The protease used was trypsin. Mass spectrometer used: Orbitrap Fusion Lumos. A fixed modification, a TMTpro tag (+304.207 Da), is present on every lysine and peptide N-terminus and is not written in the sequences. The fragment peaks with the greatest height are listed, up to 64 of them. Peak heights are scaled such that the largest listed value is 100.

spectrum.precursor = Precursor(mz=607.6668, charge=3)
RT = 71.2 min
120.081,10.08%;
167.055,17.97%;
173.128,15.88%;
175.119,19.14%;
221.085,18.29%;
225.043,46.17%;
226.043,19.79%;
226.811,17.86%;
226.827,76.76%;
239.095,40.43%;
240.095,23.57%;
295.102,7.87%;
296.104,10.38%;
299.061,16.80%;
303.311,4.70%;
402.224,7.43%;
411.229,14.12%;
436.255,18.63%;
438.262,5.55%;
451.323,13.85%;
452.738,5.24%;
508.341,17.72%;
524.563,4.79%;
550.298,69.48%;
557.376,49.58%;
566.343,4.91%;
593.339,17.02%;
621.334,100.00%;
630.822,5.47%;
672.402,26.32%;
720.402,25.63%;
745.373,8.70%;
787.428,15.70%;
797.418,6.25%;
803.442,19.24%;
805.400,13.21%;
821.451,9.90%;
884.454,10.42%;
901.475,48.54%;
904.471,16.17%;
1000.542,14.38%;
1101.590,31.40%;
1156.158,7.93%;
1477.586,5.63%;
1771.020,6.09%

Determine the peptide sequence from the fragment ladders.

Precursor m/z 607.6668, charge 3+, neutral mass 1819.979 Da.

y ladder, starting at 19.018 for water plus a proton, read from the C-terminus:
y1 175.119: +156.101 = R
y? 557.376: +382.257 = an unread stretch
y? 672.402: +115.026 = D
y? 787.428: +115.026 = D
y? 901.475: +114.047 = N
y? 1000.542: +99.067 = V
y? 1101.590: +101.048 = T
Step from the final y ion to the whole peptide (MH+): 719.40 = an unread stretch

b ladder as read from the N-terminus, with a proton (1.007) as the base:
b1 436.255: +435.248 = M with the terminal +304.21
b2 550.298: +114.043 = N
b3 621.334: +71.036 = A
b4 720.402: +99.068 = V
b5 821.451: +101.049 = T

Putting the steps together: MNAVTVNDD[382.257]R. This is not a full sequence.

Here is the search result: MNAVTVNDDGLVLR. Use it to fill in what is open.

Gap 382.257 -> GLVL (382.258)
Whole peptide: calculated 1819.979 Da, measured 1819.979.

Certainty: 0.99
Explained peaks: 175.12 -> y(1), 436.26 -> b(1), 550.30 -> b(2), 557.38 -> y(5), 593.34 -> a(3), 621.33 -> b(3), 672.40 -> y(6), 720.40 -> b(4), 787.43 -> y(7), 803.44 -> b(5)-H2O, 821.45 -> b(5), 884.45 -> y(8)-NH3, 901.48 -> y(8), 1000.54 -> y(9), 1101.59 -> y(10)